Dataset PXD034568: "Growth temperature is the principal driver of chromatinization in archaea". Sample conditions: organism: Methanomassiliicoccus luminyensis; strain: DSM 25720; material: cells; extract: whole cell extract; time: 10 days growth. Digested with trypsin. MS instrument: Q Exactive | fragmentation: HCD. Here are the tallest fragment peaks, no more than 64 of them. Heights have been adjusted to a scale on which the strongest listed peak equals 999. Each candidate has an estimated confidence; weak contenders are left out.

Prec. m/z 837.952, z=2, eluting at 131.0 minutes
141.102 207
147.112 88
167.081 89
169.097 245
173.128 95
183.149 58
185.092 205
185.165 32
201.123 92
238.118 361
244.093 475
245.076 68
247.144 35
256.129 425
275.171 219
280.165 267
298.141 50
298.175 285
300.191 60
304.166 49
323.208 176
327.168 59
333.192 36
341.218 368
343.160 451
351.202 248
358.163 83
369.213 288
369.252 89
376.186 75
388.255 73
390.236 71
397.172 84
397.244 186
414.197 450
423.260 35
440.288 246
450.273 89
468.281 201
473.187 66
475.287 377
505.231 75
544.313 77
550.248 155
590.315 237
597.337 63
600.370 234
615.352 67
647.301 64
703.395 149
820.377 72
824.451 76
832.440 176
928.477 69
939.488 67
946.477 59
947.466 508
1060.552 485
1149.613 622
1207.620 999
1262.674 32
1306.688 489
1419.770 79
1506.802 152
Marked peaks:
  147.112 y1 +K
  275.171 y3 +GA
  388.255 y4 +I
  475.287 y5 +S
  590.315 y6 +D
  703.395 y7 +L
  832.440 y8 +E
  947.466 y9 +D
  1060.552 y10 +I
  1207.620 y11 +F
  1306.688 y12 +V
  1419.770 y13 +I
  1506.802 y14 +S
  169.097 b2 +AP
  256.129 b3 +S
  369.213 b4 +I
  468.281 b5 +V
  615.352 b6 +F
  201.123 y2-NH3
  238.118 b3-H2O
  351.202 b4-H2O
  450.273 b5-H2O
  597.337 b6-H2O
  141.102 a2
  341.218 a4
  440.288 a5
  167.081 int(PS-H2O)
  185.092 int(PS)
  245.076 int(DE)
  247.144 int(VF)
  280.165 int(PSI-H2O)
  298.175 int(PSI)
  300.191 int(SIV)
  358.163 int(IDE)
  376.186 int(FID)
  397.244 int(PSIV)
  473.187 int(DELD)
  505.231 int(FIDE)
  544.313 int(PSIVF)
Sequence: APSIVFIDELDSIGAK (0.99)
Mods: none; Monoisotopic mass: 1673.8876 Da; Explained intensity: 70%; Bonds covered: 13 of 15; Stretches of unproven order: A1-P2, G14-A15